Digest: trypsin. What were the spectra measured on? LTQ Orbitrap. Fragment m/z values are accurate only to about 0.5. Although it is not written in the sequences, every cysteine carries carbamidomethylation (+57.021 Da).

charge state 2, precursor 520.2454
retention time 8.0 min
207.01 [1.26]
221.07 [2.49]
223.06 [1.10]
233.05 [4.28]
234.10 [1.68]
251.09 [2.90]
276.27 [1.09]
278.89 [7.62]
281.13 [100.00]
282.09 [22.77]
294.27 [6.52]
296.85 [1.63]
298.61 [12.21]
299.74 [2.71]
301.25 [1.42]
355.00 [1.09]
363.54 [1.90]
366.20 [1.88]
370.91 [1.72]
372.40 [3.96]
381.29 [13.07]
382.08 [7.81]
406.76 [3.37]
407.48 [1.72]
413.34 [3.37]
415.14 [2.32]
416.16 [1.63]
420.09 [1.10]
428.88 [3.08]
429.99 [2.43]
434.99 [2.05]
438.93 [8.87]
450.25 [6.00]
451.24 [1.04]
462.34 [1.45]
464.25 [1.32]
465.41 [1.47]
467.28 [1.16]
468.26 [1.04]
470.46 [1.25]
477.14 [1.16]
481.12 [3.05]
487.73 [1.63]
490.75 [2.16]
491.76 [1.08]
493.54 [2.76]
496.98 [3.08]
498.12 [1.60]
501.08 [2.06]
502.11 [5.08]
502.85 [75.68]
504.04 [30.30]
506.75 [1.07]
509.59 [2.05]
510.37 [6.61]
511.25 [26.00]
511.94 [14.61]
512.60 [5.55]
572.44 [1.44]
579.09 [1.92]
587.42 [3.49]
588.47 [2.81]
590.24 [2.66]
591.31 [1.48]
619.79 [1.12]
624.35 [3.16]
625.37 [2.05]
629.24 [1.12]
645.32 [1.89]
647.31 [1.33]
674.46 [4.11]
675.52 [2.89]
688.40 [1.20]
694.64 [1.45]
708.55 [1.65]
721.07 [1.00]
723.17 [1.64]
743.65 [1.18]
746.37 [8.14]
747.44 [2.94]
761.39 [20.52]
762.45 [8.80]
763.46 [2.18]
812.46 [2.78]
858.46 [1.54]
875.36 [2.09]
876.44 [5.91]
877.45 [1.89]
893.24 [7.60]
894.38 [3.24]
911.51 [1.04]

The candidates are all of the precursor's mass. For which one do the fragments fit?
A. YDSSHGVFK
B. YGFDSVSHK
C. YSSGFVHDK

Answer: A (YDSSHGVFK). How many b and y ions match? 14 for A, 7 for B and 6 for C.

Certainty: secure
Fragment matches:
- a2, 251.09
- y7²⁺, 381.29
- y8²⁺, 438.93
- y4, 450.25
- y4 iso1, 451.24
- precursor-H2O²⁺, 511.25
- y5, 587.42
- b5, 590.24
- y6, 674.46
- b7, 746.37
- b7 iso1, 747.44
- y7, 761.39
- y7 iso1, 762.45
- b8-H2O, 875.36
- y8, 876.44
- y8 iso1, 877.45